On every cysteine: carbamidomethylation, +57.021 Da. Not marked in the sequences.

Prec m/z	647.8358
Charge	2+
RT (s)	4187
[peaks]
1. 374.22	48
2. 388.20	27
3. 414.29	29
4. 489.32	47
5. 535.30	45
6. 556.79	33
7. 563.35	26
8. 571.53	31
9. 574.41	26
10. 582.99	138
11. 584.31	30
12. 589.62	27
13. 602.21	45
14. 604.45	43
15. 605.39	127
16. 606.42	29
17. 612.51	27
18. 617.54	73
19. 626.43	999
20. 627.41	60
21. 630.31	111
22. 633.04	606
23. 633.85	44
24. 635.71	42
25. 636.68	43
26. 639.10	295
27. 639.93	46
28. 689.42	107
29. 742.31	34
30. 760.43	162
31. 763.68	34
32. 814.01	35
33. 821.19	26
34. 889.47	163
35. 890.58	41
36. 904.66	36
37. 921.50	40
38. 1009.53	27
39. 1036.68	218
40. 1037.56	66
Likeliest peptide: (carb)-SKFEASIDNLK [more likely than not]; else SK(carb)FEASIDNLK [less likely]
Source protein: Uncharacterized protein YslB (yslB, P42955)
Protein positions: 3-13
Peak labels (first sequence): 374.22 = y3 | 388.20 = b3-H2O | 489.32 = y4 | 535.30 = b4 | 582.99 = y10++ | 584.31 = y5-H2O | 639.10 = parent-H2O++ | 689.42 = y6 | 760.43 = y7 | 889.47 = y8 | 890.58 = y8 isotope | 921.50 = b8 | 1036.68 = y9 | 1037.56 = y9 isotope

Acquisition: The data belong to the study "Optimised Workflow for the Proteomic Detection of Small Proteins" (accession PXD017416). Taxonomy: Bacillus subtilis subsp. subtilis str. 168. Sample details: strain: 168 trp+; material: cells; extract: Lys-C digest; method: LTQ Orbitrap Elite, CID. Precursor fragmentation: CID. Fragment masses are of low resolution, good to about 0.5 m/z.